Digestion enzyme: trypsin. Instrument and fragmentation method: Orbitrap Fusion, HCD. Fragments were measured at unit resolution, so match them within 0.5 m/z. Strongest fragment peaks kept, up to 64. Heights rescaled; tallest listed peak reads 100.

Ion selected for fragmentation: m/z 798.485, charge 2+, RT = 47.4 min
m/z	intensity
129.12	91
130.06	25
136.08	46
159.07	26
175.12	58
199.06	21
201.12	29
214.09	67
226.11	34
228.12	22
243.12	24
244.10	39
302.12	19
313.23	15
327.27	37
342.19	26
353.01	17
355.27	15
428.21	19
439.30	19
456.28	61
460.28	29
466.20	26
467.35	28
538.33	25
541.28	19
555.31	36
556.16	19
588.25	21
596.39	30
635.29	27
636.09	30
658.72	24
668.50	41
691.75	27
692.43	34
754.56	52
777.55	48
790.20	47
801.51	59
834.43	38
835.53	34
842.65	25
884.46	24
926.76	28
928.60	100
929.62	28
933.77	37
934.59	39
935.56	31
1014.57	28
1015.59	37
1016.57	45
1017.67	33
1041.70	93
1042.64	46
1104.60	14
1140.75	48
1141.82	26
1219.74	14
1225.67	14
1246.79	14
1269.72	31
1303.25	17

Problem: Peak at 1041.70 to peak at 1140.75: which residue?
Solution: Here the gap is 99.05, a match for valine (V) with its residue mass of 99.07.

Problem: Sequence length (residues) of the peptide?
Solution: 13 amino acid residues.

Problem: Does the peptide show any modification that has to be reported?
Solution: No, nothing to report.

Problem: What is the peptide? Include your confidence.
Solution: {"VNLEVIKPWITKR": "almost certain, 99%"}

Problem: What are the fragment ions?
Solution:
928.60 → y_7
1041.70 → y_8
214.09 → b_2
456.28 → b_4
175.12 → y_1
1140.75 → y_9
1042.64 → y_8 M+1
668.50 → b_6
327.27 → b_3
555.31 → b_5
1269.72 → y_10
929.62 → y_7 M+1
159.07 → immonium W
1141.82 → y_9 M+1
538.33 → b_5-NH3
428.21 → a_4
439.30 → b_4-NH3

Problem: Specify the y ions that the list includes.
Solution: y1, y7, y8, y9 and y10.

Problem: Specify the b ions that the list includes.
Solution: b2, b3, b4, b5 and b6.